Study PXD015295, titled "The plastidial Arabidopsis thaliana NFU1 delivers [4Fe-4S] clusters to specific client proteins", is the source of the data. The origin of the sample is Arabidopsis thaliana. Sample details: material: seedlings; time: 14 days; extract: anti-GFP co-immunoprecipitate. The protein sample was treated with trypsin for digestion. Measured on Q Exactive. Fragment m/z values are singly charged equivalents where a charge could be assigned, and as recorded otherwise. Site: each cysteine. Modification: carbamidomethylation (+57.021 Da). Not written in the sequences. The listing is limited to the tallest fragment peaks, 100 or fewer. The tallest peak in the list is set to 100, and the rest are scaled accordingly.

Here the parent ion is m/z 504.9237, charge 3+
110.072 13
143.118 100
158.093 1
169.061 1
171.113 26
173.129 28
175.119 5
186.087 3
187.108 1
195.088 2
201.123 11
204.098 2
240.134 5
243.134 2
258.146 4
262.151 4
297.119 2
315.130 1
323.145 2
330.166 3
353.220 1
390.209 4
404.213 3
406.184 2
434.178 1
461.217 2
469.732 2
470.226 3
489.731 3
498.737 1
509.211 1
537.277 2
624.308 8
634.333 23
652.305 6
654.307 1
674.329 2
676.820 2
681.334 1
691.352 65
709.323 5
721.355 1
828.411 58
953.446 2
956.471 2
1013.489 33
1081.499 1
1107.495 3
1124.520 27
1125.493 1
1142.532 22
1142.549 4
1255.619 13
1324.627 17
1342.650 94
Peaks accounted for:
| m/z | ion |
|---|---|
| 175.119 | y1 |
| 262.151 | y2 |
| 390.209 | y3 |
| 537.277 | y4 |
| 634.333 | y5 |
| 691.352 | y6 |
| 828.411 | y7 |
| 956.471 | y8 |
| 1013.489 | y9 |
| 1142.532 | y10 |
| 1255.619 | y11 |
| 1342.650 | y12 |
| 171.113 | b2 |
| 258.146 | b3 |
| 158.093 | y1-NH3 |
| 674.329 | y6-NH3 |
| 469.732 | y8-H2O^2+ |
| 470.226 | y8-NH3^2+ |
| 498.737 | y9-NH3^2+ |
| 1124.520 | y10-H2O |
| 1324.627 | y12-H2O |
| 240.134 | b3-H2O |
| 353.220 | b4-H2O |
| 143.118 | a2 |
| 173.129 | internal-SL-CO |
| 186.087 | internal-GQ |
| 187.108 | internal-VS |
| 195.088 | internal-HG |
| 201.123 | internal-SL |
| 243.134 | internal-LQ(+0.98) |
| 315.130 | internal-Q(+0.98)GQ |
| 323.145 | internal-GQH |
| 330.166 | internal-SLQ(+0.98) |
| 110.072 | imm H |
Best match: AVSLQ(+0.98)GQHGPFQSR
Certainty: 0.99
Alternative assignments: nothing close
Theoretical neutral mass: 1511.7481 Da
Precursor mass error: +0.8 ppm
Matched intensity: 92%
Cleavages seen: 12 of 13
Precursor neutral mass: 1511.749 Da
Residues the ladder does not order: A1-V2